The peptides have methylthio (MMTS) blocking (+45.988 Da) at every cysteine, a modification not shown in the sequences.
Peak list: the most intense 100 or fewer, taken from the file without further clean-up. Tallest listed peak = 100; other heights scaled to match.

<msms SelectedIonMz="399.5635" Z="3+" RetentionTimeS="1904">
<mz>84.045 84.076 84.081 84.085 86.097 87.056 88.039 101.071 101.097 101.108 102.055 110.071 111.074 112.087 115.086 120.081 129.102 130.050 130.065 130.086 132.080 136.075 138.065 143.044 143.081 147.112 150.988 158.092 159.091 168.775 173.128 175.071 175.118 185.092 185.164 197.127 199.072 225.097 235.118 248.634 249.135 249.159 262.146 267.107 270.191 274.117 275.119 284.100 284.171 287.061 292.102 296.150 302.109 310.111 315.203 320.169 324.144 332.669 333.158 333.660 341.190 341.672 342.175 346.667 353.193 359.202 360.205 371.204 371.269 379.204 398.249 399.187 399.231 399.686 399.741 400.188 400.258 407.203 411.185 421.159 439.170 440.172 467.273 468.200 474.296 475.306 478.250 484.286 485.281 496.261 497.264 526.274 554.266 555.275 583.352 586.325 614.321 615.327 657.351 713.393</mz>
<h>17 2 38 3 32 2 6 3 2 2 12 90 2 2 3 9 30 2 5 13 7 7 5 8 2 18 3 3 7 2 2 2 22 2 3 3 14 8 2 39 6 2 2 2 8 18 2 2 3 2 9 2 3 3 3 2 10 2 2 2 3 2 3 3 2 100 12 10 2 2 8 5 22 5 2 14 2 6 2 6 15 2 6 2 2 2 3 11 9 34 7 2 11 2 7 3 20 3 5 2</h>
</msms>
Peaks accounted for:
147.112: y1 +K
284.171: y2 +H
371.204: y3 +S
484.286: y4 +I
583.352: y5 +V
270.191: b2 +RI
485.281: b4 +QS
614.321: b5 +E
713.393: b6 +V
129.102: y1-18
130.086: y1-17
353.193: y3-18
467.273: b4-18
586.325: a5
84.045: imm(E-18)
84.081: imm(K-17)
86.097: imm(L/I)
101.071: imm(Q)
101.108: imm(K)
102.055: imm(E)
110.071: imm(H)
112.087: imm(R-17)
111.074: imm(H)+i
615.327: b5+i
Plausible peptides:
1) RIQSEVISHK	high
Modifications: none
Molecular formula: C51H89N17O16
Share of listed intensity explained: 39%
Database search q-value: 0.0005
Neutral mass: 1195.669 Da
Order not shown by the fragments: R1-I2, Q3-S4

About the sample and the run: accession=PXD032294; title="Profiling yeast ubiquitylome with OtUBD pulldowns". Organism(s): Saccharomyces cerevisiae. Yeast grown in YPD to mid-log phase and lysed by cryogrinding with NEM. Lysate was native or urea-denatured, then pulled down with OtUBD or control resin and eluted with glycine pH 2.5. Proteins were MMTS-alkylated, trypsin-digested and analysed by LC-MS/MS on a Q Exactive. Conditions of this sample: material: whole cell lysate, affinity pulldown eluate; medium: YPD; time: mid-exponential phase. The proteins had been digested by trypsin. Mass spectrometer used: Q Exactive.